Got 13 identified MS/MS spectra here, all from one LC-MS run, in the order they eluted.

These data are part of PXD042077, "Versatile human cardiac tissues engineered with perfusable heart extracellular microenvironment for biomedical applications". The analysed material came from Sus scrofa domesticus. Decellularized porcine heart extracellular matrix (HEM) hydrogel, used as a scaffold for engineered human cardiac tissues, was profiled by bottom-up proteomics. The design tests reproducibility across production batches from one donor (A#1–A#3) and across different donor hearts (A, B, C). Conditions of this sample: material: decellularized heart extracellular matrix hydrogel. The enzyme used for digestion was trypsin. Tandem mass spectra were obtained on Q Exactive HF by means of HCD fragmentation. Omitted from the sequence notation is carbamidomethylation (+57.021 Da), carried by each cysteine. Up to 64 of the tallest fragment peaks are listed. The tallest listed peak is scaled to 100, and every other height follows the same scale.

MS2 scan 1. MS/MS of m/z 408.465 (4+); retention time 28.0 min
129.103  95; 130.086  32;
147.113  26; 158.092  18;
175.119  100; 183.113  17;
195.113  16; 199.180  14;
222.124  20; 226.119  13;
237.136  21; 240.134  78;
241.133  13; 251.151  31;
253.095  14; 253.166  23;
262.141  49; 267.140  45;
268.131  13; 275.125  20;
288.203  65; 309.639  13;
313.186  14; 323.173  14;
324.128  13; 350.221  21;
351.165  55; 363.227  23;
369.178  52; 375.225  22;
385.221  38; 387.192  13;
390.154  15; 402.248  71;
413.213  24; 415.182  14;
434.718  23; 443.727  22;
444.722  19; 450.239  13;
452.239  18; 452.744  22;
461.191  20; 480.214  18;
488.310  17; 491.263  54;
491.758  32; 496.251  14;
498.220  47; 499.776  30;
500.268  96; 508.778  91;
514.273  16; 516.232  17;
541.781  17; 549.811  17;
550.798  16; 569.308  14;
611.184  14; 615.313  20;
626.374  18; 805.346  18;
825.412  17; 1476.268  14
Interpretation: EKEEVIRESENIR
Conf.: firm, 99%
Other contenders: none found
Mods: none; Molecular formula: C67H115N21O26; Neutral mass: 1629.831 Da; Order not fixed by the main ion series: E1-E3, R7-E10
Peak assignments: 158.092 -> y1-NH3, 175.119 -> y1, 240.134 -> b2-H2O, 288.203 -> y2, 369.178 -> b3-H2O, 385.221 -> y3-NH3, 387.192 -> b3, 402.248 -> y3, 443.727 -> y7-NH3^2, 452.239 -> y7^2, 498.220 -> b4-H2O, 499.776 -> y8-H2O^2, 500.268 -> y8-NH3^2, 508.778 -> y8^2, 516.232 -> b4, 541.781 -> b9-H2O^2, 615.313 -> b10^2

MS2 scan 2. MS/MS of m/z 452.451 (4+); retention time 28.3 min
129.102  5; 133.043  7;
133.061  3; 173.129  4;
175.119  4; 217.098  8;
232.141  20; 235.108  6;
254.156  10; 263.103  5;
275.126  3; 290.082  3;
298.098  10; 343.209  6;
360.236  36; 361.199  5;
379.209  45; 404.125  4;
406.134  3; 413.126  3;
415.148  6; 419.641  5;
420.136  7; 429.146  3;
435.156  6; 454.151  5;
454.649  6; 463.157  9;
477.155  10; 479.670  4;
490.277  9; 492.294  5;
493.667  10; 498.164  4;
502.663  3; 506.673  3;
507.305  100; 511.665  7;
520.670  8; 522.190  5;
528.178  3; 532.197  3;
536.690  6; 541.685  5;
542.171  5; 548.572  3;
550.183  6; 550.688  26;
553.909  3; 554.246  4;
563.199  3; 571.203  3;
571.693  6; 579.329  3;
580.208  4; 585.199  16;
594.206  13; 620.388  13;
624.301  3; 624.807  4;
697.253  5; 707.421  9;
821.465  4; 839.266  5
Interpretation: FDCHHCENSLFGRK
Conf.: firm, 99%
Other contenders: none found
Mods: only the fixed ones; Molecular formula: C76H111N25O23S2; Neutral mass: 1805.775 Da; Order not fixed by the main ion series: C3-H4, G12-K14
Peak assignments: 129.102 -> y1-H2O, 133.043 -> Imm-C(cam), 235.108 -> a2, 254.156 -> y4^2, 263.103 -> b2, 275.126 -> int(HH), 290.082 -> int(CE), 298.098 -> int(CH), 343.209 -> y3-NH3, 360.236 -> y3, 361.199 -> int(FGR), 404.125 -> int(CEN), 413.126 -> int(DCH), 420.136 -> b6-H2O^2, 429.146 -> b6^2, 435.156 -> int(CHH), 490.277 -> y4-NH3, 493.667 -> b7^2, 507.305 -> y4, 541.685 -> b8-H2O^2, 542.171 -> b8-NH3^2, 550.183 -> int(DCHH), 550.688 -> b8^2, 553.909 -> y13^3, 554.246 -> y13^3 isotope, 585.199 -> b9-H2O^2, 594.206 -> b9^2, 620.388 -> y5, 624.301 -> y10^2, 624.807 -> y10^2 isotope, 697.253 -> b5, 707.421 -> y6, 821.465 -> y7, 839.266 -> b6-H2O

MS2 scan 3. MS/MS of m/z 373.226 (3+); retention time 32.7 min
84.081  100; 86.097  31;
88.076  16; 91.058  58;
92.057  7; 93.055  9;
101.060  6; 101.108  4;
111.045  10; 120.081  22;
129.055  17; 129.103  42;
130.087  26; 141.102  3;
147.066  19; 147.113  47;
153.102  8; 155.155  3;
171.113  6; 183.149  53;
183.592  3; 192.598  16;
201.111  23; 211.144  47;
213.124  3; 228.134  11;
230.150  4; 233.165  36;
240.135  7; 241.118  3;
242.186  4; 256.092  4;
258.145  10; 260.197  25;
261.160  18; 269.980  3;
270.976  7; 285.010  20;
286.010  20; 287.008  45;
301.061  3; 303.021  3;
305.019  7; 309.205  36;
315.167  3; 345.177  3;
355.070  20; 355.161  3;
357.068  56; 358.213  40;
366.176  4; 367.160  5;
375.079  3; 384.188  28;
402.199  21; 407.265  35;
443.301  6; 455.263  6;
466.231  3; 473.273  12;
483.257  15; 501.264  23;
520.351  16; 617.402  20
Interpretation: KEGSVPIFIK
Conf.: firm, 99%
Other contenders: none found
Mods: none; Molecular formula: C53H88N12O14; Neutral mass: 1116.656 Da; Order not fixed by the main ion series: K1-E2
Peak assignments: 84.081 -> Imm-K-NH3, 86.097 -> Imm-L/I, 101.108 -> a1, 120.081 -> Imm-F, 129.103 -> y1-H2O, 130.087 -> y1-NH3, 147.113 -> y1, 192.598 -> b4-H2O^2, 230.150 -> a2, 240.135 -> b2-H2O, 241.118 -> b2-NH3, 242.186 -> y2-H2O, 258.145 -> b2, 260.197 -> y2, 309.205 -> y5^2, 315.167 -> b3, 358.213 -> int(PIF), 384.188 -> b4-H2O, 402.199 -> b4, 407.265 -> y3, 473.273 -> a5, 483.257 -> b5-H2O, 501.264 -> b5, 520.351 -> y4, 617.402 -> y5

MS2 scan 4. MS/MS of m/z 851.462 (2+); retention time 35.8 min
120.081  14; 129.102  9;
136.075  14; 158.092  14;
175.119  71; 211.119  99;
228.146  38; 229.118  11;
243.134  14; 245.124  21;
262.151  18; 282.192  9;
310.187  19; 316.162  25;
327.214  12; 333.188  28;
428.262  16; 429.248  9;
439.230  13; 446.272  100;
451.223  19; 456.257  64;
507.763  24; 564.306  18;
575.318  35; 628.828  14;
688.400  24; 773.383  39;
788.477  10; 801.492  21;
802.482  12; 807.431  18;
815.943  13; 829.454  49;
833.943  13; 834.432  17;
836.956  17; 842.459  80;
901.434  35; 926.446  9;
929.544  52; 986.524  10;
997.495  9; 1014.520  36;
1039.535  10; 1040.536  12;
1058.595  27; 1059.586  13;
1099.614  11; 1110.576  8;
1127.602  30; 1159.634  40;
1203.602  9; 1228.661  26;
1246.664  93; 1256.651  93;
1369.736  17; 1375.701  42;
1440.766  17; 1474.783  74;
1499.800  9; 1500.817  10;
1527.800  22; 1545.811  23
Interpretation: ARVESTEQLIEIASR
Conf.: firm, 99%
Other contenders: none found
Mods: none; Molecular formula: C71H124N22O26; Neutral mass: 1700.909 Da; Order not fixed by the main ion series: none
Peak assignments: 158.092 -> y1-NH3, 175.119 -> y1, 211.119 -> b2-NH3, 228.146 -> b2, 229.118 -> int(VE), 243.134 -> int(IE), 245.124 -> y2-NH3, 262.151 -> y2, 310.187 -> b3-NH3, 316.162 -> y3-NH3, 327.214 -> b3, 333.188 -> y3, 428.262 -> y4-H2O, 429.248 -> y4-NH3, 439.230 -> b4-NH3, 446.272 -> y4, 451.223 -> b8^2, 456.257 -> b4, 507.763 -> b9^2, 564.306 -> b10^2, 575.318 -> y5, 628.828 -> b11^2, 688.400 -> y6, 773.383 -> b7, 801.492 -> y7, 807.431 -> y14-NH3^2, 815.943 -> y14^2, 842.459 -> parent-H2O^2, 901.434 -> b8, 929.544 -> y8, 986.524 -> a9, 997.495 -> b9-NH3, 1014.520 -> b9, 1058.595 -> y9, 1099.614 -> a10, 1110.576 -> b10-NH3, 1127.602 -> b10, 1159.634 -> y10, 1228.661 -> y11-H2O, 1246.664 -> y11, 1256.651 -> b11, 1369.736 -> b12, 1375.701 -> y12, 1440.766 -> b13, 1474.783 -> y13, 1499.800 -> a14, 1500.817 -> a14 isotope, 1527.800 -> b14

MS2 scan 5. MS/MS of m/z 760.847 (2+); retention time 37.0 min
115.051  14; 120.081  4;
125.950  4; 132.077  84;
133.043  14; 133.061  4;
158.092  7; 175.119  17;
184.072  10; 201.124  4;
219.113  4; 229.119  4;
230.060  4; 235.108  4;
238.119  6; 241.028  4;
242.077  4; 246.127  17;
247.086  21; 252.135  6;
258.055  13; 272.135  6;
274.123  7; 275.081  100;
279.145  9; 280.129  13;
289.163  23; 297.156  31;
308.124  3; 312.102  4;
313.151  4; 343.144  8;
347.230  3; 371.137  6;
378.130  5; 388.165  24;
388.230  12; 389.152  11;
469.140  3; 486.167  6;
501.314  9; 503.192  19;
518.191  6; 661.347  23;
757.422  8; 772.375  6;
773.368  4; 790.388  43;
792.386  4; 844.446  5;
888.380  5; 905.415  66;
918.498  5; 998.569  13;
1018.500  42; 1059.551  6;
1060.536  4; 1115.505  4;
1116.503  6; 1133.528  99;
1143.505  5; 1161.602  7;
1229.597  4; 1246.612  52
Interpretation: NCIDIDECLVNR
Conf.: firm, 99%
Other contenders: none found
Mods: only the fixed ones; Molecular formula: C60H101N19O23S2; Neutral mass: 1519.679 Da; Order not fixed by the main ion series: N1-C2
Peak assignments: 133.043 -> Imm-C(cam), 158.092 -> y1-NH3, 175.119 -> y1, 201.124 -> int(ID-CO), 229.119 -> int(ID), 246.127 -> int(CI-CO), 247.086 -> a2, 258.055 -> b2-NH3, 272.135 -> y2-NH3, 274.123 -> int(CI), 275.081 -> b2, 289.163 -> y2, 371.137 -> b3-NH3, 388.165 -> b3, 388.230 -> y3, 389.152 -> int(CID), 486.167 -> b4-NH3, 501.314 -> y4, 503.192 -> b4, 518.191 -> int(IDEC), 661.347 -> y5, 772.375 -> y6-H2O, 773.368 -> y6-NH3, 790.388 -> y6, 905.415 -> y7, 1018.500 -> y8, 1116.503 -> y9-NH3, 1133.528 -> y9, 1246.612 -> y10

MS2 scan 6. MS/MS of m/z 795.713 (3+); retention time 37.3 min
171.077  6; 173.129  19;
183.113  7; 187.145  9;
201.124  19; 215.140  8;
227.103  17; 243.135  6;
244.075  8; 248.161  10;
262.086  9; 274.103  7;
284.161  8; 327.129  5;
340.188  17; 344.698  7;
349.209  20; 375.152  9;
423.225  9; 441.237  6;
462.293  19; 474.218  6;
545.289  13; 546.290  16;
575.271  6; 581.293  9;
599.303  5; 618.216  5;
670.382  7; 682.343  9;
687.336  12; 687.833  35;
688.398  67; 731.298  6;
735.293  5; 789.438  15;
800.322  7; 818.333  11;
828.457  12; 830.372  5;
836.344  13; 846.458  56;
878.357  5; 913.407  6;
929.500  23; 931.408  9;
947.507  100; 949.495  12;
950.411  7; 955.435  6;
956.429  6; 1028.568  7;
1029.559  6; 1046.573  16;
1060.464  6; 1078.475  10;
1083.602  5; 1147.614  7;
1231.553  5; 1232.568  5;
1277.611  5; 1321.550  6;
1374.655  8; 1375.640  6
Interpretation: VTTGDTCTLECTVTGTPELTTK
Conf.: firm, 99%
Other contenders: none found
Mods: only the fixed ones; Molecular formula: C97H165N25O40S2; Neutral mass: 2384.117 Da; Order not fixed by the main ion series: V1-T2, T3-D5, L9-E10, P17-E18, T21-K22
Peak assignments: 173.129 -> a2, 183.113 -> b2-H2O, 187.145 -> int(TL-CO), 201.124 -> b2, 215.140 -> int(TL), 227.103 -> int(PE), 243.135 -> int(LE), 244.075 -> int(TC-H2O), 248.161 -> y2, 262.086 -> int(TC), 274.103 -> int(TGD), 284.161 -> b3-H2O, 340.188 -> int(PEL), 344.698 -> y6^2, 349.209 -> y3, 375.152 -> int(TTGD), 441.237 -> int(TPEL), 462.293 -> y4, 474.218 -> b5, 575.271 -> b6, 670.382 -> y6-H2O, 735.293 -> b7, 789.438 -> y7, 818.333 -> b8-H2O, 836.344 -> b8, 846.458 -> y8, 929.500 -> y9-H2O, 947.507 -> y9, 1028.568 -> y10-H2O, 1046.573 -> y10, 1060.464 -> b10-H2O, 1078.475 -> b10, 1147.614 -> y11, 1321.550 -> b12-H2O

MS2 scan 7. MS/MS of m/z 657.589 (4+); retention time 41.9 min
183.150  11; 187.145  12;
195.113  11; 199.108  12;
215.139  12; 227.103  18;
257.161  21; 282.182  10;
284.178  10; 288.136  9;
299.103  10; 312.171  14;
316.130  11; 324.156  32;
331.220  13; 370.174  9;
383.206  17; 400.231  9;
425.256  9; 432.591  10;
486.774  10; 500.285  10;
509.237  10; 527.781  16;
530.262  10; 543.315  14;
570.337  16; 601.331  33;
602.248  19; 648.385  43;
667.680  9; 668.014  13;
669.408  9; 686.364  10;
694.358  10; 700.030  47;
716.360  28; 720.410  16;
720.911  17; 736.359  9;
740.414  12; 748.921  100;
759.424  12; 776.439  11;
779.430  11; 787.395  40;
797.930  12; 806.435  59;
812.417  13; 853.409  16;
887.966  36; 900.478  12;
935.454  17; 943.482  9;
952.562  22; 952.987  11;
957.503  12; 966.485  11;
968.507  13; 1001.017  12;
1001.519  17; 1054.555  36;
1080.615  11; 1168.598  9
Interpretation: LTWEPPEYDGGSPILHYVLERR
Conf.: firm, 99%
Other contenders: none found
Mods: none; Molecular formula: C121H179N31O35; Neutral mass: 2626.327 Da; Order not fixed by the main ion series: L1-T2, W3-E4, P6-E7, G11-S12, P13-I14, H16-E20
Peak assignments: 187.145 -> a2, 195.113 -> int(PP), 199.108 -> int(EP-CO), 215.139 -> b2, 227.103 -> int(EP), 288.136 -> int(TW), 316.130 -> int(WE), 324.156 -> int(EPP), 331.220 -> y2, 383.206 -> b3-H2O, 432.591 -> y10^3, 486.774 -> y7^2, 530.262 -> b4, 543.315 -> y8^2, 602.248 -> int(PPEYD), 648.385 -> y10^2, 667.680 -> y17^3, 668.014 -> y17^3 isotope, 700.030 -> y18^3, 720.410 -> y12^2, 720.911 -> y12^2 isotope, 740.414 -> y13-NH3^2, 748.921 -> y13^2, 806.435 -> y14^2, 853.409 -> b7, 887.966 -> y15^2, 943.482 -> y16-H2O^2, 1001.017 -> y17^2, 1001.519 -> y17^2 isotope

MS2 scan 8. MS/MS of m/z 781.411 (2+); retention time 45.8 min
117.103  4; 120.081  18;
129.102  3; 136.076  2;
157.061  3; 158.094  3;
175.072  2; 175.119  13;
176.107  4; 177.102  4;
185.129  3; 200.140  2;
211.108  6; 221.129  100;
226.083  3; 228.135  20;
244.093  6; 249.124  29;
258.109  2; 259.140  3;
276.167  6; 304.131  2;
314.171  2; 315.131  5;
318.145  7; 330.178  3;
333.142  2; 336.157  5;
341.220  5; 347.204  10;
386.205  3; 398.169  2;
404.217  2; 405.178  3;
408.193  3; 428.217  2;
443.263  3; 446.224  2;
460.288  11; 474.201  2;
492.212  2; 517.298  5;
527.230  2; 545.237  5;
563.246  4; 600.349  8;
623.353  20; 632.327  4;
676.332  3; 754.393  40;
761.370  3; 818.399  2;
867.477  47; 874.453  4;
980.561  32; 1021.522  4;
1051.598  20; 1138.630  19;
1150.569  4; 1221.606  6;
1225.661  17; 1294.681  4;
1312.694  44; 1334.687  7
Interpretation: TFSSSALLMYLATR with an M+1 precursor
Conf.: good, 90%
Other contenders: none found
Mods: none; Molecular formula: C70H113N17O21S; Neutral mass: 1560.807 Da (M+1 peak); Order not fixed by the main ion series: T1-F2
Peak assignments: 120.081 -> Imm-F, 136.076 -> Imm-Y, 157.061 -> int(SS-H2O), 158.094 -> y1-NH3, 175.072 -> int(SS), 175.119 -> y1, 185.129 -> int(AL), 221.129 -> a2, 249.124 -> b2, 259.140 -> y2-NH3, 276.167 -> y2, 318.145 -> b3-H2O, 330.178 -> y3-NH3, 333.142 -> int(SSSA), 336.157 -> b3, 347.204 -> y3, 405.178 -> b4-H2O, 408.193 -> int(LMY), 443.263 -> y4-NH3, 460.288 -> y4, 492.212 -> b5-H2O, 517.298 -> y9-H2O^2, 563.246 -> b6-H2O, 623.353 -> y5, 676.332 -> b7-H2O, 754.393 -> y6, 867.477 -> y7, 980.561 -> y8, 1051.598 -> y9, 1138.630 -> y10, 1225.661 -> y11, 1294.681 -> y12-H2O, 1312.694 -> y12

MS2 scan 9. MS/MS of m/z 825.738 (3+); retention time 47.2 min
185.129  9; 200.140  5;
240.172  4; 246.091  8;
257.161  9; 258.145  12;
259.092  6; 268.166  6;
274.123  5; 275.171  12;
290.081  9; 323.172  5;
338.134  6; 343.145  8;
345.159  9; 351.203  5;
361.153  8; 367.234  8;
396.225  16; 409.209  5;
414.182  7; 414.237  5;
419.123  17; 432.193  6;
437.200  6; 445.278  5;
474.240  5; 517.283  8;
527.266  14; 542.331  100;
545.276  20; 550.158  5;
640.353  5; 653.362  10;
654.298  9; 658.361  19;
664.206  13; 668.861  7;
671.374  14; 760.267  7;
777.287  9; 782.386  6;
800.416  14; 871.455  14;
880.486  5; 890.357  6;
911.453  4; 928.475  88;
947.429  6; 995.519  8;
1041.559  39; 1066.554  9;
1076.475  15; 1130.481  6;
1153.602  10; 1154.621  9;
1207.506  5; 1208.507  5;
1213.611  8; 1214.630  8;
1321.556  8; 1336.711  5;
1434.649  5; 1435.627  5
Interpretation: ALCSLICEEMNILGAEEPGIQK
Conf.: firm, 99%
Other contenders: none found
Mods: only the fixed ones; Molecular formula: C104H175N27O36S3; Neutral mass: 2474.192 Da; Order not fixed by the main ion series: A1-L2, C7-E8, G19-I20, Q21-K22
Peak assignments: 185.129 -> b2, 246.091 -> int(MN), 257.161 -> y2-H2O, 258.145 -> y2-NH3, 259.092 -> int(EE), 268.166 -> int(PGI), 274.123 -> int(LC), 275.171 -> y2, 290.081 -> int(CE), 343.145 -> int(LCS-H2O), 345.159 -> b3, 361.153 -> int(LCS), 396.225 -> int(PGIQ), 414.182 -> b4-H2O, 419.123 -> int(CEE), 432.193 -> b4, 445.278 -> y4, 474.240 -> int(LCSL), 517.283 -> a5, 527.266 -> b5-H2O, 542.331 -> y5, 545.276 -> b5, 640.353 -> b6-H2O, 653.362 -> y6-H2O, 658.361 -> b6, 671.374 -> y6, 800.416 -> y7, 871.455 -> y8, 911.453 -> y9-NH3, 928.475 -> y9, 947.429 -> b8, 1041.559 -> y10, 1076.475 -> b9, 1207.506 -> b10, 1208.507 -> b10 isotope, 1321.556 -> b11, 1434.649 -> b12

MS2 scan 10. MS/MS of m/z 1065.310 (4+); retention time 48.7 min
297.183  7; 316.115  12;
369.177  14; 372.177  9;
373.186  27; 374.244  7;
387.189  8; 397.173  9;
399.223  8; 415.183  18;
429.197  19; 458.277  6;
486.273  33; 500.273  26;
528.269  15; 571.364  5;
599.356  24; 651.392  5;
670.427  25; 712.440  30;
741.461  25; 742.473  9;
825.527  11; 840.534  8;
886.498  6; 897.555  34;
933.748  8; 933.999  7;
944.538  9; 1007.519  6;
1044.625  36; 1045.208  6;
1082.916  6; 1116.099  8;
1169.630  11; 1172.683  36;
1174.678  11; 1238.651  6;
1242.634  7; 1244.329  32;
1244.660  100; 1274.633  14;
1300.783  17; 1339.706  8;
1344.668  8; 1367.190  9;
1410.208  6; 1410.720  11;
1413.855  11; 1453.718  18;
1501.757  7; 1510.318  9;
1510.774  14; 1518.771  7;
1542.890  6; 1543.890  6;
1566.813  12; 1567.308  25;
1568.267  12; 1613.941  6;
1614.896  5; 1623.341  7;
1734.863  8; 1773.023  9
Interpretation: IEEGVPQFLILISSGKSDDEVDDSAAELKQFGVAPLTIAR
Conf.: good, 90%
Other contenders: none found
Mods: none; Molecular formula: C189H305N47O64; Neutral mass: 4257.211 Da; Order not fixed by the main ion series: I1-E3, P6-L9, S14-D23, S24-A25, P35-R40
Peak assignments: 316.115 -> int(EEG), 372.177 -> b3, 373.186 -> int(PQF), 374.244 -> int(FLI), 415.183 -> int(EEGV), 429.197 -> b4, 486.273 -> int(PQFL), 500.273 -> a5, 528.269 -> b5, 599.356 -> int(PQFLI), 670.427 -> y6, 712.440 -> int(PQFLIL), 741.461 -> y7, 840.534 -> y8, 886.498 -> y17^2, 897.555 -> y9, 1044.625 -> y10, 1172.683 -> y11, 1244.329 -> y35^3, 1244.660 -> y35^3 isotope, 1300.783 -> y12, 1410.208 -> y27^2, 1410.720 -> y27^2 isotope, 1413.855 -> y13, 1453.718 -> y28^2, 1501.757 -> y29-NH3^2, 1542.890 -> y14, 1543.890 -> y14 isotope, 1566.813 -> y30^2, 1567.308 -> y30^2 isotope, 1613.941 -> y15, 1623.341 -> y31^2

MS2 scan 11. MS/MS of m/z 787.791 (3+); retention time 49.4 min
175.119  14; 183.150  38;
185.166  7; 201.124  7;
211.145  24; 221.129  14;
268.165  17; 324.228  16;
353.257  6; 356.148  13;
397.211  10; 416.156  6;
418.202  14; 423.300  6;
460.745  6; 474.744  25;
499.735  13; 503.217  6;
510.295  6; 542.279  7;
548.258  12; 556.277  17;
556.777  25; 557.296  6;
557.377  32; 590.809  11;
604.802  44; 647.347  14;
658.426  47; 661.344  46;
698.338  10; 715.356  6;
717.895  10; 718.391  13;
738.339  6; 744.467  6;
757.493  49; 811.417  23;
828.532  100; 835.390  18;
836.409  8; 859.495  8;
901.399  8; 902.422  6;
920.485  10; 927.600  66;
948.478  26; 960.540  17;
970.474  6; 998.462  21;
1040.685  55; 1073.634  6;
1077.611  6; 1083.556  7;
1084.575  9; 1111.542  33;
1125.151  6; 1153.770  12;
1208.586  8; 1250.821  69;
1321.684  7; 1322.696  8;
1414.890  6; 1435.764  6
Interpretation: LPGLESVDHYPILVAVTGILVR
Conf.: firm, 99%
Other contenders: none found
Mods: none; Molecular formula: C110H181N27O30; Neutral mass: 2360.351 Da; Order not fixed by the main ion series: L1-P2, L4-E5, S6-D8, G18-V21
Peak assignments: 175.119 -> y1, 183.150 -> a2, 201.124 -> int(VT), 211.145 -> b2, 268.165 -> b3, 324.228 -> int(PIL), 397.211 -> int(PGLE), 416.156 -> int(DHY), 423.300 -> int(PILV), 474.744 -> b9^2, 510.295 -> b5, 556.277 -> b10^2, 557.377 -> y5, 604.802 -> b11^2, 658.426 -> y6, 661.344 -> b12^2, 757.493 -> y7, 811.417 -> b8, 828.532 -> y8, 920.485 -> a9, 927.600 -> y9, 948.478 -> b9, 1040.685 -> y10, 1083.556 -> a10, 1111.542 -> b10, 1153.770 -> y11, 1208.586 -> b11, 1250.821 -> y12, 1321.684 -> b12, 1322.696 -> b12 isotope

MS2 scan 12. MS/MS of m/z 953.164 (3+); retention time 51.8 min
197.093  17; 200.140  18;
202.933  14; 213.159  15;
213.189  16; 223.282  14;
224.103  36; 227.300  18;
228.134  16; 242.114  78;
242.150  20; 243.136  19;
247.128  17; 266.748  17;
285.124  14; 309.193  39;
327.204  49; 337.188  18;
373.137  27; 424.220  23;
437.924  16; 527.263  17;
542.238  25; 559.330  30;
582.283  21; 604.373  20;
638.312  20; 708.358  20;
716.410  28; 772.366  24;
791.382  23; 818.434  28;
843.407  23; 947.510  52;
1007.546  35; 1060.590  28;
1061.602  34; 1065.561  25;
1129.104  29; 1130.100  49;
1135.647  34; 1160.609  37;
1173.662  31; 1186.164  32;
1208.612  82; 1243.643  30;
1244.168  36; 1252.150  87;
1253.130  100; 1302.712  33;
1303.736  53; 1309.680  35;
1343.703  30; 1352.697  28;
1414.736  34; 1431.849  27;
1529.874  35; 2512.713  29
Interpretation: GPSLSGTEDGAQEVVKEILEDVVTSAVK
Conf.: good, 90%
Other contenders: none found
Mods: none; Molecular formula: C122H205N31O47; Neutral mass: 2856.470 Da; Order not fixed by the main ion series: G1-S3, G6-D9, G10-V14, V15-K16, E20-V22, V23-K28
Peak assignments: 224.103 -> b3-H2O, 242.114 -> b3, 337.188 -> b4-H2O, 373.137 -> int(EDGA), 424.220 -> b5-H2O, 582.283 -> b7-H2O, 604.373 -> y6, 947.510 -> y9, 1007.546 -> y19^2, 1060.590 -> y10, 1061.602 -> y10 isotope, 1173.662 -> y11, 1208.612 -> y23^2, 1243.643 -> y24-NH3^2, 1252.150 -> y24^2, 1302.712 -> y12, 1343.703 -> y26-NH3^2, 1529.874 -> y14

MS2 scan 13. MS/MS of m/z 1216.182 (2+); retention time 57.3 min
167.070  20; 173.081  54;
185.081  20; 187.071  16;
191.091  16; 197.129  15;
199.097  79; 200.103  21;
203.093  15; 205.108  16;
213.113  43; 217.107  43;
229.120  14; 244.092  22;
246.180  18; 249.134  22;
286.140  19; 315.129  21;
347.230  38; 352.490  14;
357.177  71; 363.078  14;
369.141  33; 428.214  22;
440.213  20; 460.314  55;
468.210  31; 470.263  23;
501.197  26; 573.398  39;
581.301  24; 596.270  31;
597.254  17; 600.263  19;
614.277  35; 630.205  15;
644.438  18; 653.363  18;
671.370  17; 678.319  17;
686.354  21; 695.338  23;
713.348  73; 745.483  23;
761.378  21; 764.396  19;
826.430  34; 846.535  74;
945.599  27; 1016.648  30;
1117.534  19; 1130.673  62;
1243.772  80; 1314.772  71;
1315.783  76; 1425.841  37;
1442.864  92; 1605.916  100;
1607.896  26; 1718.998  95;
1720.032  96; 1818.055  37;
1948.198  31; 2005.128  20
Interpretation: LDQAGEVLYQALNAVTTAILTVK
Conf.: firm, 99%
Other contenders: none found
Mods: none; Molecular formula: C109H183N27O35; Neutral mass: 2430.349 Da; Order not fixed by the main ion series: L1-D2, G5-E6, V22-K23
Peak assignments: 187.071 -> int(GE), 200.103 -> int(QA), 229.120 -> b2, 244.092 -> int(DQ), 246.180 -> y2, 286.140 -> int(GEV), 315.129 -> int(DQA), 347.230 -> y3, 357.177 -> b3, 428.214 -> b4, 460.314 -> y4, 468.210 -> b5-NH3, 573.398 -> y5, 596.270 -> b6-H2O, 597.254 -> b6-NH3, 614.277 -> b6, 644.438 -> y6, 695.338 -> b7-H2O, 713.348 -> b7, 745.483 -> y7, 826.430 -> b8, 846.535 -> y8, 945.599 -> y9, 1016.648 -> y10, 1117.534 -> b10, 1130.673 -> y11, 1243.772 -> y12, 1425.841 -> y14-NH3, 1442.864 -> y14, 1605.916 -> y15, 1718.998 -> y16, 1818.055 -> y17